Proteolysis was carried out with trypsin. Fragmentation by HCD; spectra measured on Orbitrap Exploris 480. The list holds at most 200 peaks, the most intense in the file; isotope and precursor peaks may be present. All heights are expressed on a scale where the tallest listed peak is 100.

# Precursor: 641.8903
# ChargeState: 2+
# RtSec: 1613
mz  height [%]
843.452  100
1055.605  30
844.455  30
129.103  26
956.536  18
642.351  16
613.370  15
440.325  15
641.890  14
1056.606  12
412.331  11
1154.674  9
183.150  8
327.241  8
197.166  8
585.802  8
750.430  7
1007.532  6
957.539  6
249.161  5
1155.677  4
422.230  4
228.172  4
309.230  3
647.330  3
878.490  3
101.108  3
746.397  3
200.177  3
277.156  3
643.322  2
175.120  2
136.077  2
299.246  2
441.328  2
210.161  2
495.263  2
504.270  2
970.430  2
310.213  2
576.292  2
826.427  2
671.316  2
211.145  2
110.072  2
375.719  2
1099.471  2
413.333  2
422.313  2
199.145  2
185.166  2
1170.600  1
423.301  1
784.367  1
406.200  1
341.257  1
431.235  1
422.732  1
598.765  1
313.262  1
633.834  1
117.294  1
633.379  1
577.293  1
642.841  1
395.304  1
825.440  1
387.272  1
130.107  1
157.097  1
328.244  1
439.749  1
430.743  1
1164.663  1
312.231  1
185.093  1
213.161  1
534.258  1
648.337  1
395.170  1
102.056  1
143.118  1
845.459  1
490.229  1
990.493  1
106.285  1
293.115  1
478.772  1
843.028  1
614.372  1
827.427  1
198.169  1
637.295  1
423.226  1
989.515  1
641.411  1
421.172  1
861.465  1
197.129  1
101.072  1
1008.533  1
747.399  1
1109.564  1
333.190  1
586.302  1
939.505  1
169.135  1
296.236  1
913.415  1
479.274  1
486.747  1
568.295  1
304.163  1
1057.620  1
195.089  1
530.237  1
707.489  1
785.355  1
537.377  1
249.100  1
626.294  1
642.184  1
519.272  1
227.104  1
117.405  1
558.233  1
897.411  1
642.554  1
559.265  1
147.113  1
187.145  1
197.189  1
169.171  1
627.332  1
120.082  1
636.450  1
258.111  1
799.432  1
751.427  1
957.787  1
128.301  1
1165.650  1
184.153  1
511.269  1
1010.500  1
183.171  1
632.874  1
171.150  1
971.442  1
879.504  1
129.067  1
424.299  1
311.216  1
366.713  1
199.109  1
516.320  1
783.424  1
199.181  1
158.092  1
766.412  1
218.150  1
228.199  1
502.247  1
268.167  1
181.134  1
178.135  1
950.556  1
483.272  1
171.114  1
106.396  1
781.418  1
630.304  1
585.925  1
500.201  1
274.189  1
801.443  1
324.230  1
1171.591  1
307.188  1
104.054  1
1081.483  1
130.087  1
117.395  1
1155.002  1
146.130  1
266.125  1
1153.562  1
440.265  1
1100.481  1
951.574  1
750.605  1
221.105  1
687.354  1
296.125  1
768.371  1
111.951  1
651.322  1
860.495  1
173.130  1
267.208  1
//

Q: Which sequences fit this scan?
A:
#1 KVVIPVAGWGTR - confident, 99%

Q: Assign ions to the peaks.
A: 843.45: y_8, 1055.61: y_10, 844.46: y_8 M+1, 956.54: y_9, 440.33: b_4, 641.89: precursor++, 1056.61: y_10 M+1, 412.33: a_4, 1154.67: y_11, 327.24: b_3, 957.54: y_9 M+1, 1155.68: y_11 M+1, 422.23: y_8++, 228.17: b_2, 309.23: b_3-H2O, 647.33: y_6, 101.11: a_1, 746.40: y_7, 200.18: a_2, 175.12: y_1, 299.25: a_3, 441.33: b_4 M+1, 210.16: b_2-H2O, 310.21: b_3-NH3, 576.29: y_5, 826.43: y_8-NH3, 211.15: b_2-NH3, 413.33: a_4 M+1, 422.31: b_4-H2O, 199.15: internal VV, 185.17: internal VI-CO, 423.30: b_4-NH3, 422.73: y_8++ M+1, 633.38: precursor-NH3++, 577.29: y_5 M+1, 825.44: y_8-H2O, 328.24: b_3 M+1, 312.23: internal VVI, 213.16: internal VI, 648.34: y_6 M+1, 143.12: internal VA-CO, 845.46: y_8 M+2, 478.77: y_9++, 827.43: y_8-NH3 M+1, 197.13: internal PV, 101.07: internal AG-CO, 747.40: y_7 M+1, 333.19: y_3, 939.51: y_9-NH3, 169.14: internal PV-CO, 479.27: y_9++ M+1, 568.30: internal PVAGWG, 707.49: b_7, 537.38: b_5, 519.27: y_4, 559.27: y_5-NH3, 636.45: b_6, 511.27: internal PVAGW, 171.15: internal VV-CO, 129.07: internal AG, 311.22: b_3-NH3 M+1, 158.09: y_1-NH3, 502.25: y_4-NH3, 268.17: internal PVA, 171.11: internal VA, 630.30: y_6-NH3

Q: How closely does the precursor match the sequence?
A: The calculated value is m/z 641.8851, and the resulting error is +8.0 ppm.

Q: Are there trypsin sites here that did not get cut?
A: Missed sites: 1, after K1.

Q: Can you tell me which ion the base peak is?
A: The identity of the m/z 843.452 peak is y_8: the last 8 residues (PVAGWGTR), charge 1+.